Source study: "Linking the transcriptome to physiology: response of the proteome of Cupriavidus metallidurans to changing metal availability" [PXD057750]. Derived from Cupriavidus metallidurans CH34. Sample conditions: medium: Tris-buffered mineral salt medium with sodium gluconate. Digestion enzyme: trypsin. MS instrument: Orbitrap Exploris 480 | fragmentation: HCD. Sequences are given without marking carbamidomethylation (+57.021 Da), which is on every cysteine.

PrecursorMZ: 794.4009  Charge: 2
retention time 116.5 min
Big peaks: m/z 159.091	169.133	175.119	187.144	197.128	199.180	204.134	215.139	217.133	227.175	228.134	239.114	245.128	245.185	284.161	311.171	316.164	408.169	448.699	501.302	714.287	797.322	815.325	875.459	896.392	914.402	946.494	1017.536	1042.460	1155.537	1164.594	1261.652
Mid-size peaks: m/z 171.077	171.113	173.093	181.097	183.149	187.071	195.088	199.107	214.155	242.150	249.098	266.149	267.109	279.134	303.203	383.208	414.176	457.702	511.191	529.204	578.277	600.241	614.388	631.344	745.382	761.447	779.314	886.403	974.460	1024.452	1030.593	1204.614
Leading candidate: EHFDANTVQLSTLL, firm
Modified residues: none; Molecular formula: C70H110N18O24; Precursor mass error: -4.3 ppm; Share of listed intensity explained: 36%; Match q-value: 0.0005; Protein match: Biotin synthase (bioB, Q1LS73); Position in protein: 61-74; Neutral mass: 1586.787 Da; Peptide ends: one end was not made by the enzyme
Peaks accounted for: 227.175 is y2-H2O | 239.114 is a2 | 245.185 is y2 | 249.098 is b2-H2O | 267.109 is b2 | 408.169 is b7^2 | 414.176 is b3 | 448.699 is b8-H2O^2 | 457.702 is b8^2 | 511.191 is b4-H2O | 529.204 is b4 | 578.277 is b10^2 | 600.241 is b5 | 714.287 is b6 | 797.322 is b7-H2O | 815.325 is b7 | 886.403 is a8 | 896.392 is b8-H2O | 914.402 is b8 | 1024.452 is b9-H2O | 1042.460 is b9 | 1155.537 is b10